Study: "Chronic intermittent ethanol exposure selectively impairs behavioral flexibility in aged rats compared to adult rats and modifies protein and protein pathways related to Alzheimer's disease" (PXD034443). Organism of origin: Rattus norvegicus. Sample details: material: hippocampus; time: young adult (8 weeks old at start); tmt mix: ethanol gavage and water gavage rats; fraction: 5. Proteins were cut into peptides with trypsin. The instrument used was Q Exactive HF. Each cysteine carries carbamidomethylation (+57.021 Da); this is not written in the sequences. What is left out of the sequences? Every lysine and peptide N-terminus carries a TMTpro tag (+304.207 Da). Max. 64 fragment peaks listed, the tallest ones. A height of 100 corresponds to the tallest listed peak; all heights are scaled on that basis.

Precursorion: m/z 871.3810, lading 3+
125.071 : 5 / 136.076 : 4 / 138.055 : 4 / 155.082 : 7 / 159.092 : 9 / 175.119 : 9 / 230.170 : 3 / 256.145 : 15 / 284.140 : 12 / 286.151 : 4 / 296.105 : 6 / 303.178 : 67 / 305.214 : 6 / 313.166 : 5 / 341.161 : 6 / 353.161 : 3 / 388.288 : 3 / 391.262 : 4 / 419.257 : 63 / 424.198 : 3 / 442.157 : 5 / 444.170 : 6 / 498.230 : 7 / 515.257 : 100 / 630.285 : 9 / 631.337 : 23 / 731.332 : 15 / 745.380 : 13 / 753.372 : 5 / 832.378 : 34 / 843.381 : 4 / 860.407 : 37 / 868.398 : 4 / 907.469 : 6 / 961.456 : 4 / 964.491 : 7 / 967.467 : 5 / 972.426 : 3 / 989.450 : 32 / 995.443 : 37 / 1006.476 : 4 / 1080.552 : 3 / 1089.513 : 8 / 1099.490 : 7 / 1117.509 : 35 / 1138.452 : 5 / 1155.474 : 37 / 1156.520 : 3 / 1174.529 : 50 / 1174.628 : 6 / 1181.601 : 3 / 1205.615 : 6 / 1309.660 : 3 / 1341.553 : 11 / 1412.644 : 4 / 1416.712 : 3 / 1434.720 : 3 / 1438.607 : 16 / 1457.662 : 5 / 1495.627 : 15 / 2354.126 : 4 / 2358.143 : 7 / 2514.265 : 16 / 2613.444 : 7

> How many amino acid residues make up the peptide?
19 residues.

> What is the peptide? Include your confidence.
NPDNDEQGPWCYTTDPDQR
Estimated probability: 99%

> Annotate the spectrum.
y1 175.119
y2 303.178
y4 515.257
y5 630.285
y6 731.332
y7 832.378
y8 995.443
y8²⁺ 498.230
y9 1155.474
y10 1341.553
y11 1438.607
y12 1495.627
b1 419.257
b3 631.337
b4 745.380
b5 860.407
b6 989.450
b7 1117.509
b8 1174.529
b10 1457.662
y2-NH3 286.151
y9-NH3 1138.452
b5-NH3 843.381
b6-NH3 972.426
b7-H2O 1099.490
b8-H2O 1156.520
a1 391.262
a6 961.456
a7 1089.513
int(GP) 155.082
int(PW-CO) 256.145
int(PW) 284.140
int(GPW) 341.161
int(PDND) 442.157
int(PWC) 444.170
immonium Y 136.076
immonium W 159.092
tag ion 305.214

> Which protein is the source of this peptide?
Plasminogen (Plg, Q01177), residues 154 to 172.

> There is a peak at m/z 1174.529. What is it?
That's b8 at m/z 1174.529, in other words the first 8 residues (NPDNDEQG), charge 1+.

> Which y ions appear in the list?
y1, y2, y4, y5, y6, y7, y8, y9, y10, y11 and y12.

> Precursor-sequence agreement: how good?
Computed m/z 871.3808, giving +0.2 ppm error.